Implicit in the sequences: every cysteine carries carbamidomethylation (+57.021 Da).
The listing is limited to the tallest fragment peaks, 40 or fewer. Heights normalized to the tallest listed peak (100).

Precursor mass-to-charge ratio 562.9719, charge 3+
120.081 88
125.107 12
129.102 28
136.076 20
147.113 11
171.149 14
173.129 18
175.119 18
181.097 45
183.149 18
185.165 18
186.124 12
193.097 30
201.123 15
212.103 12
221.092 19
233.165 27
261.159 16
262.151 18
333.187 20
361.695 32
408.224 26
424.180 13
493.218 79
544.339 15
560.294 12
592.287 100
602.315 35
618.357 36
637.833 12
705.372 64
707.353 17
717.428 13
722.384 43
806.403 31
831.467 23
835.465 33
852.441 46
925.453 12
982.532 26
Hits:
- LGKPNPDIFLVCASR (99%)
Error: +0.9 ppm
Intensity explained: 57%
Bond coverage: 8 of 14
From protein: pseudouridine 5'-phosphatase (PSYICH_LOCUS12930, A0A9P0D4I1)
Residues: 153-167
Protein's organism: Psylliodes chrysocephalus
Observed mass: 1685.894 Da
Residues the ladder does not order: L1-D7
Fragment annotation:
* 592.287 = y5
* 120.081 = imm(F)
* 493.218 = y4
* 705.372 = y6
* 852.441 = y7
* 722.384 = b7
* 835.465 = b8
* 361.695 = b7++
* 233.165 = internal-IF-CO
* 982.532 = b9
* 333.187 = y3
* 175.119 = y1
* 262.151 = y2
* 261.159 = internal-IF
* 424.180 = internal-PNPD
* 186.124 = internal-GK
* 212.103 = internal-PN

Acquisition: This sample is of Psylliodes chrysocephalus origin. Digestion enzyme: trypsin. Run on Q Exactive, fragmented with HCD.